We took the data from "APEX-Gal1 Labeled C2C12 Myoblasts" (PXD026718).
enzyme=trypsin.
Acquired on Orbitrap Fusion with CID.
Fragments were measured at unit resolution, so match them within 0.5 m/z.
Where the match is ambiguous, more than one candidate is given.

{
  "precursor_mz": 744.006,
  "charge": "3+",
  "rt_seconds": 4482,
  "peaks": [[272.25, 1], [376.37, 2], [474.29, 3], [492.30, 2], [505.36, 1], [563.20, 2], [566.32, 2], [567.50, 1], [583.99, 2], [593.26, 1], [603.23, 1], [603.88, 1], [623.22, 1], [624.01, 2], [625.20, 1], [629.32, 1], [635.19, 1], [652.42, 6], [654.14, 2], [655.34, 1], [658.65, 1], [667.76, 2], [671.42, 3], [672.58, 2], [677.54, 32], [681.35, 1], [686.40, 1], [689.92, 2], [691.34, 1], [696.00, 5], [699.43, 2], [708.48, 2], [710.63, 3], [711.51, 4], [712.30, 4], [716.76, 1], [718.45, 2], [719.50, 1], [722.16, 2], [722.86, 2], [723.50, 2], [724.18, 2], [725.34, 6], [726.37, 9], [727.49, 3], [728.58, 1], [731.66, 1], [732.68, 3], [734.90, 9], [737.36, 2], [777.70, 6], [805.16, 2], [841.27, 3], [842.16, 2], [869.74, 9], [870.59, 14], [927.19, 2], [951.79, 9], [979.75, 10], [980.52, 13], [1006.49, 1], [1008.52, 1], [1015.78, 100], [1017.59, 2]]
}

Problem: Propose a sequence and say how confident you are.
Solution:
#1 TVAGYGQYSHPAEFETTSER 0.99

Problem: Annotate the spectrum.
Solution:
mz,ion
583.99,y10^2
652.42,y11^2
677.54,y18^3 or b7
696.00,y12^2
722.16,y6
841.27,y14^2
869.74,y15^2 or b16^2
951.79,y16^2
979.75,y17^2
1015.78,y18^2

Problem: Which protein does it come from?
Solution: Ephrin type-B receptor 3 (Ephb3, P54754), residues 522 to 541.

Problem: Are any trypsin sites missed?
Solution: Zero missed sites.